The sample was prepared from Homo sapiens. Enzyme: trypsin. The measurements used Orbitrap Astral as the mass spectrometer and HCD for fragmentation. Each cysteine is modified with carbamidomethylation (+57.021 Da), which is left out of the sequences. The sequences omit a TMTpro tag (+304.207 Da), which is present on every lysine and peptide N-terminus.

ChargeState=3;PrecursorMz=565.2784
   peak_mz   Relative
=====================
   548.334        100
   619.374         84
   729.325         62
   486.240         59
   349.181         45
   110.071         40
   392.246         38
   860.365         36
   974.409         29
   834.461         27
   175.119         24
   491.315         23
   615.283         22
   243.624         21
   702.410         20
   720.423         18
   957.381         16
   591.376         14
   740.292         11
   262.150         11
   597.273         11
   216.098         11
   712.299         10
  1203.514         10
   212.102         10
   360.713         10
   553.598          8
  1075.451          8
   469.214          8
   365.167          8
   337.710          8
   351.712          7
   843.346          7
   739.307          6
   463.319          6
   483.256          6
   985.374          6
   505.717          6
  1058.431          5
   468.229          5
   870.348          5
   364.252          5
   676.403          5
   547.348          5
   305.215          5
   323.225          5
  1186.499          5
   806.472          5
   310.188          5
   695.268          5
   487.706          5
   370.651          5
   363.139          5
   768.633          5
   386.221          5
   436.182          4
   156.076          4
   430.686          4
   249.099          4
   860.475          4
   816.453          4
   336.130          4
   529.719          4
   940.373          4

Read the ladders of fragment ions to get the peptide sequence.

With m/z 565.2784 and charge 3+, the precursor has a neutral mass of 1692.813 Da.

y series read C-terminus first; origin at water plus a proton (19.018):
y1 175.119: +156.101 = R
y2 262.150: +87.031 = S
y3 349.181: +87.031 = S
y4 486.240: +137.059 = H
y5 615.283: +129.043 = E
y6 729.325: +114.042 = N
y7 860.365: +131.040 = M
y8 974.409: +114.044 = N
y9 1075.451: +101.042 = T
y(n) 1203.514: +128.063 = a gap (could be Q, or A + G, in either order)
Difference between MH+ and the last y ion: 490.31 = a gap (could be S + V, after taking off the terminal +304.21, in either order)

The b ladder begins at 1.007 (a proton) and is read from the N-terminus:
b1 392.246: +391.239 = S with the terminal +304.21
b2 491.315: +99.069 = V
b3 548.334: +57.019 = G
b4 619.374: +71.040 = A
b5 720.423: +101.049 = T
b6 834.461: +114.038 = N

Peptide: SVGATNMNEHSSR | calculated mass: 1692.817 Da.

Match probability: 99%
Fragment ions: 110.071 is H immonium; 175.119 is y1; 216.098 is int TN; 243.624 is y4^2; 262.150 is y2; 305.215 is tag ion; 349.181 is y3; 364.252 is a1; 365.167 is y6^2; 392.246 is b1; 430.686 is y7^2; 463.319 is a2; 468.229 is y4-H2O; 469.214 is y4-NH3; 486.240 is y4; 487.706 is y8^2; 491.315 is b2; 529.719 is y9-NH3^2; 548.334 is b3; 591.376 is a4; 597.273 is y5-H2O; 615.283 is y5; 619.374 is b4; 702.410 is b5-H2O; 712.299 is y6-NH3; 720.423 is b5; 729.325 is y6; 806.472 is a6; 816.453 is b6-H2O; 834.461 is b6; 843.346 is y7-NH3; 860.365 is y7; 957.381 is y8-NH3; 974.409 is y8; 1058.431 is y9-NH3; 1075.451 is y9; 1186.499 is y11-NH3; 1203.514 is y11